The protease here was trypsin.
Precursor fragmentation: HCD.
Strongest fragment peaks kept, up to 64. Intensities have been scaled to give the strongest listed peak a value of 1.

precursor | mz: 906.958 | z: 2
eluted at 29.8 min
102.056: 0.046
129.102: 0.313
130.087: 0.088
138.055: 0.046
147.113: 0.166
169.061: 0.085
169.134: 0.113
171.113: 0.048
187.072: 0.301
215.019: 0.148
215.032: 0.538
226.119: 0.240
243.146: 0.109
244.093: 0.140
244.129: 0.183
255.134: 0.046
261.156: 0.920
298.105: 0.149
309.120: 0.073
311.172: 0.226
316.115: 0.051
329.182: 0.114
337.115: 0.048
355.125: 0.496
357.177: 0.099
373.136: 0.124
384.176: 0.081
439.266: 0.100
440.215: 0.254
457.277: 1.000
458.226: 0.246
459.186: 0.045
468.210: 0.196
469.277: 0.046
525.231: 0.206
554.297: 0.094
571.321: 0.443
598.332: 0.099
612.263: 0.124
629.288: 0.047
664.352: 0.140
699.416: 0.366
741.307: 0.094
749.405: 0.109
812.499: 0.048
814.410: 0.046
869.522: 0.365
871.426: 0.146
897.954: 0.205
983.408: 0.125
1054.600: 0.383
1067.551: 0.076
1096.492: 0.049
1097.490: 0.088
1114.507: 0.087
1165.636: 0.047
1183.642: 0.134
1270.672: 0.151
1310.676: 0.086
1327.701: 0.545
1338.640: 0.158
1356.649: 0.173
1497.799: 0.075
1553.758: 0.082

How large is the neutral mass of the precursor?
1811.901 Da, i.e. (m/z − 1.00728) × 2.

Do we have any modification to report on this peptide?
None to report.

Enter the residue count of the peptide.
18 residues.

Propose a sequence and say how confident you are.
EGEGLGSEGQGIKNPVNK - 0.99

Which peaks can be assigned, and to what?
a1: 102.056
y1-H2O: 129.102
y1-NH3: 130.087
y1: 147.113
b2-H2O: 169.061
int GL: 171.113
b2: 187.072
y2-H2O: 243.146
int GEG: 244.093
y2-NH3: 244.129
y2: 261.156
b3-H2O: 298.105
int NPV: 311.172
b3: 316.115
b4-H2O: 355.125
int GEGL: 357.177
b4: 373.136
y4-H2O: 439.266
y4: 457.277
b5-H2O: 468.210
b6-H2O: 525.231
y5-NH3: 554.297
y5: 571.321
b7-H2O: 612.263
y13^2: 664.352
y6: 699.416
b8-H2O: 741.307
y15^2: 749.405
y7: 812.499
y8: 869.522
precursor-H2O^2: 897.954
b11-H2O: 983.408
y10: 1054.600
b12-H2O: 1096.492
b12: 1114.507
y11-H2O: 1165.636
y11: 1183.642
y12: 1270.672
y13-NH3: 1310.676
y13: 1327.701
b14-H2O: 1338.640
b14: 1356.649
y15: 1497.799

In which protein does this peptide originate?
SURP and G-patch domain-containing protein 1 (SUGP1, Q8IWZ8, Homo sapiens), residues 577 to 594.

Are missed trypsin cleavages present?
Total missed: 1 (after K13).